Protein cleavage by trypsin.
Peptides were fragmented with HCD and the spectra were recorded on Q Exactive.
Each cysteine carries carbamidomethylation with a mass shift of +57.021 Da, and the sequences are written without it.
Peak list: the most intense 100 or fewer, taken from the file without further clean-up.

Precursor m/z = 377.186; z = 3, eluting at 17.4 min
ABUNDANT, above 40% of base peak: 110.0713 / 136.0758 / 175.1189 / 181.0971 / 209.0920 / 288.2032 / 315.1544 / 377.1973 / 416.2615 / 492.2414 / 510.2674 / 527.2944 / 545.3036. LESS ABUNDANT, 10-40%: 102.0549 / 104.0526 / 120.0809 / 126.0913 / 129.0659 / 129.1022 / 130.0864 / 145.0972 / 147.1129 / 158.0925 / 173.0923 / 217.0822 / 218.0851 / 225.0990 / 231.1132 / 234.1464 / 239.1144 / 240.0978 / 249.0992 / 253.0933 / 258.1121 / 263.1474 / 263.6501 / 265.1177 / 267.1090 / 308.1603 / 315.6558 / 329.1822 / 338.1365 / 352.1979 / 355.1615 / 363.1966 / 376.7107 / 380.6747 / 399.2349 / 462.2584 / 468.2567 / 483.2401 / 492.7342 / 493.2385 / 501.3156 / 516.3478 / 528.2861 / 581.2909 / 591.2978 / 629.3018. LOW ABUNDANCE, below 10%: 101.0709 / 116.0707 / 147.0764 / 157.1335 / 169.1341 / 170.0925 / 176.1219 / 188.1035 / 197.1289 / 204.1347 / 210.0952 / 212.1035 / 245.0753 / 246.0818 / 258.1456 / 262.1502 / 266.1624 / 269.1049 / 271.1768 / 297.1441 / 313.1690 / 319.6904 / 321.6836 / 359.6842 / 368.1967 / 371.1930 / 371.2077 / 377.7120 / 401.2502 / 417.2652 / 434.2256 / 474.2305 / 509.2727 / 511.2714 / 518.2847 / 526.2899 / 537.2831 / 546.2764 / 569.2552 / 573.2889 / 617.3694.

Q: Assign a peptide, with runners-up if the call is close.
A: QQLMHETSR
Confidence: 99%

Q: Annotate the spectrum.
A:
  101.07 a(1)
  102.05 imm E
  104.05 imm M
  110.07 imm H
  158.09 y(1)-NH3
  175.12 y(1)
  176.12 y(1) 13C
  239.11 b(2)-H2O
  240.10 b(2)-NH3
  262.15 y(2)
  315.15 y(5)(2+)
  315.66 y(5)(2+) 13C
  352.20 b(3)-H2O
  363.20 y(3)
  380.67 y(6)(2+)
  474.23 y(4)-H2O
  483.24 b(4)-H2O
  492.24 y(4)
  492.73 y(8)-NH3(2+)
  629.30 y(5)

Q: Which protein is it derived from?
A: Coiled-coil domain-containing protein 90B, mitochondrial (CCDC90B, Q9GZT6, Homo sapiens), residues 153 to 161.